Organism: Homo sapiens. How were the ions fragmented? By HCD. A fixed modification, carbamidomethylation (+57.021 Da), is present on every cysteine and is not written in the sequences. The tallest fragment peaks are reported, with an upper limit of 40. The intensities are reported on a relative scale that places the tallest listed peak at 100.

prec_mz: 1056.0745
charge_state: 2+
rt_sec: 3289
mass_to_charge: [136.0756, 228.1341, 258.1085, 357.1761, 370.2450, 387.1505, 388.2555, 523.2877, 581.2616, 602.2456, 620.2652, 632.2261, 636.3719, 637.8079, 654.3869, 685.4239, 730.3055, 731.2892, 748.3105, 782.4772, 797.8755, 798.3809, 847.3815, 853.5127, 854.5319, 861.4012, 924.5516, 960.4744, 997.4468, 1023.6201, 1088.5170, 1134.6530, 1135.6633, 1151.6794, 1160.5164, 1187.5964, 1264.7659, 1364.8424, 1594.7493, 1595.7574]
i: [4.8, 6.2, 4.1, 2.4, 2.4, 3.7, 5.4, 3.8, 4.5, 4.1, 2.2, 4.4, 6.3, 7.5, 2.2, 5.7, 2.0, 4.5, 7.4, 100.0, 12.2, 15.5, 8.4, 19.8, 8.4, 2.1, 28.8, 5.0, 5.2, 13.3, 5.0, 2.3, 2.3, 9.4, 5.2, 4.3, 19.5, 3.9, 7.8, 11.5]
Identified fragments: 228.1341 b2 | 258.1085 int(QE) | 357.1761 b3 | 370.2450 y3-H2O | 387.1505 int(QEE) | 388.2555 y3 | 523.2877 int(PPSIQ) | 636.3719 int(PPSIQI) | 685.4239 y6 | 730.3055 b6-H2O | 731.2892 b6-NH3 | 748.3105 b6 | 782.4772 y7 | 847.3815 b7 | 853.5127 y8 | 924.5516 y9 | 960.4744 b8 | 1023.6201 y10 | 1088.5170 b9 | 1134.6530 y11-NH3 | 1135.6633 y11-NH3 iso1 | 1151.6794 y11 | 1187.5964 b10 | 1264.7659 y12
Putative IDs:
#1 VQEEDFVLQVAAPPSIQIK (99%)
Mods: none | Intensity explained: 73% | Protein match: Intraflagellar transport protein 43 homolog (IFT43, Q96FT9) | Species: Homo sapiens